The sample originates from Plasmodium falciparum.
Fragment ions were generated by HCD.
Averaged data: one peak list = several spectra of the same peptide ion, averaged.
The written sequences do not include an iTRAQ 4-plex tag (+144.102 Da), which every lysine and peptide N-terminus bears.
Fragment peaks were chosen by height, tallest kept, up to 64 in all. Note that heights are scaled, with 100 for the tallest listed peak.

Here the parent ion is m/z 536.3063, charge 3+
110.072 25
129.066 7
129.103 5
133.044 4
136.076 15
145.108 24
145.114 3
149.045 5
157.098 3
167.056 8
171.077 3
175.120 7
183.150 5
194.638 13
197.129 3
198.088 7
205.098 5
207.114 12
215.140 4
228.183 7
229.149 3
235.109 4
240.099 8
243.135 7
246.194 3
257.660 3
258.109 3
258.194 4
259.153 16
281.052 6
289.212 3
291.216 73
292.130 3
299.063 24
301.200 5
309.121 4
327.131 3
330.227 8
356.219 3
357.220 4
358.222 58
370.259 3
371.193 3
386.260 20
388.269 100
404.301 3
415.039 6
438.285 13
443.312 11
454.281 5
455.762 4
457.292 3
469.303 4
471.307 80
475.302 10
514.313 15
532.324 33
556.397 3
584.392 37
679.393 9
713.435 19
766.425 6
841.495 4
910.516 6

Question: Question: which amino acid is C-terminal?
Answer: Lysine, i.e. K.

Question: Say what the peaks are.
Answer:
y1 +K: 291.216
y2 +P: 388.269
y2++: 194.638
y3 +S: 475.302
y4 +G: 532.324
y5 +F: 679.393
y6 +S: 766.425
b1 +N: 259.153
b2 +V: 358.222
b3 +I: 471.307
b4 +I: 584.392
b5 +E: 713.435
b6 +Q: 841.495
y2-H2O: 370.259
y3-H2O: 457.292
y3-H2O++: 229.149
y4-H2O: 514.313
y4-H2O++: 257.660
b3-NH3: 454.281
b7-H2O: 910.516
a2: 330.227
a3: 443.312
a4: 556.397
internal FG: 205.098
internal SF-CO: 207.114
internal IE-CO: 215.140
internal SF: 235.109
internal EQ-H2O: 240.099
internal IE: 243.135
internal EQ: 258.109
internal SFG: 292.130
internal IIE: 356.219
internal IEQ: 371.193
tag ion: 145.108

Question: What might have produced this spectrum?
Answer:
1) NVIIEQSFGSPK	almost certain

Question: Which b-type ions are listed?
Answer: b1, b2, b3, b4, b5 and b6.